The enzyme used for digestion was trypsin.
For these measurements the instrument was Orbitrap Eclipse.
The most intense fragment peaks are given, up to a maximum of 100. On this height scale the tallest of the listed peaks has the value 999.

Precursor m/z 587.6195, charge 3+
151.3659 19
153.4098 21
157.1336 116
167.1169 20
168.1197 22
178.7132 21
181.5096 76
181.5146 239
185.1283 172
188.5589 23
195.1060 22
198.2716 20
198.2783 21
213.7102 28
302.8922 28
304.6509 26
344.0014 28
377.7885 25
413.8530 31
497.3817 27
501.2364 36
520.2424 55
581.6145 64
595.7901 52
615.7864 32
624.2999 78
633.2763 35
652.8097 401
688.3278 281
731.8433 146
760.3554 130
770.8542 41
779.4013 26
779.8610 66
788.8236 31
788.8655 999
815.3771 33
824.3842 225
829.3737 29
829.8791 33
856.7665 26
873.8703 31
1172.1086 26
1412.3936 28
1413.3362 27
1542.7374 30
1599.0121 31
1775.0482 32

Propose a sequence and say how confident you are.
LAGGSAGGSSVQRPC[Carbamidomethyl]SNR, probability 99%

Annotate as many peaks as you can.
a2 157.1336; b2-H2O 167.1169; b2 185.1283; precursor-H2O(3+) 581.6145; y10(2+) 595.7901; y11-NH3(2+) 615.7864; y11(2+) 624.2999; y5 633.2763; y12(2+) 652.8097; y13(2+) 688.3278; y14(2+) 731.8433; y15(2+) 760.3554; y16-H2O(2+) 779.8610; y16(2+) 788.8655; y17-H2O(2+) 815.3771; y17(2+) 824.3842

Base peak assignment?
m/z 788.8655 is identified as y16(2+), representing the last 16 residues (GGSAGGSSVQRPCSNR), charge 2+.

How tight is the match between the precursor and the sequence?
From the calculated m/z, 587.6201, an error of -1.0 ppm follows.